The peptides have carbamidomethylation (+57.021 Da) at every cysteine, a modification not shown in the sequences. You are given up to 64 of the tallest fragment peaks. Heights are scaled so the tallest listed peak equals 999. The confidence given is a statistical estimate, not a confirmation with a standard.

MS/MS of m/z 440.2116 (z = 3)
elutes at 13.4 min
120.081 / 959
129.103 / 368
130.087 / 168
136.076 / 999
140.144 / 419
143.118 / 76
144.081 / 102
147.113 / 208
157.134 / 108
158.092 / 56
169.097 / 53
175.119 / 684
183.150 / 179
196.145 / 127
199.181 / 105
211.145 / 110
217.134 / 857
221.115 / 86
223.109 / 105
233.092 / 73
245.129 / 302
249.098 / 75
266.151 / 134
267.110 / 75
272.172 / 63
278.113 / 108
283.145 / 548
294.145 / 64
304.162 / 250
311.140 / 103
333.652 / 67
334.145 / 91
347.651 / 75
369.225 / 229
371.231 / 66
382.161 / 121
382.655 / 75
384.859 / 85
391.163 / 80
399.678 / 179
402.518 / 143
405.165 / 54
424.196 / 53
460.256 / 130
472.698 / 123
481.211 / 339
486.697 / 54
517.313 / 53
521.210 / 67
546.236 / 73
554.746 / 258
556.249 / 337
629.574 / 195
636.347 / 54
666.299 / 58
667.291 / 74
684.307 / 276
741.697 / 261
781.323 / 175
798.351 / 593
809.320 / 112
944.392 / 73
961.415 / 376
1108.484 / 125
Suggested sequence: LPFYNQDHER
Assignment confidence: 0.99
Molecular formula: C59H83N17O18
Precursor error: +2.1 ppm
Backbone bonds with an ion: 9 of 9
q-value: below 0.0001
Fragment matches: 120.081 (imm. F), 136.076 (imm. Y), 158.092 (y1-NH3), 175.119 (y1), 183.150 (a2), 211.145 (b2), 217.134 (int. PF-CO), 221.115 (y3^2), 245.129 (int. PF), 249.098 (int. HE-H2O), 267.110 (int. HE), 278.113 (int. YN), 283.145 (int. FY-CO), 304.162 (y2), 311.140 (int. FY), 333.652 (y5-H2O^2), 334.145 (y5-NH3^2), 391.163 (y6-NH3^2), 399.678 (y6^2), 402.518 (y9^3), 424.196 (y3-NH3), 472.698 (y7-NH3^2), 481.211 (y7^2), 546.236 (y8-NH3^2), 554.746 (y8^2), 556.249 (y4), 666.299 (y5-H2O), 684.307 (y5), 781.323 (y6-NH3), 798.351 (y6), 944.392 (y7-NH3), 961.415 (y7), 1108.484 (y8)

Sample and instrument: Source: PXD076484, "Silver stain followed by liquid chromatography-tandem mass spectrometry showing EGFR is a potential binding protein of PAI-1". Source organism: Homo sapiens. The sample: strain: Panc-1; material: pancreatic ductal adenocarcinoma cells; treatment: pull-down with bait Flag-PAI-1; extract: anti-Flag immunoprecipitate. The protease used was trypsin. Run on Q Exactive Plus, fragmented with HCD.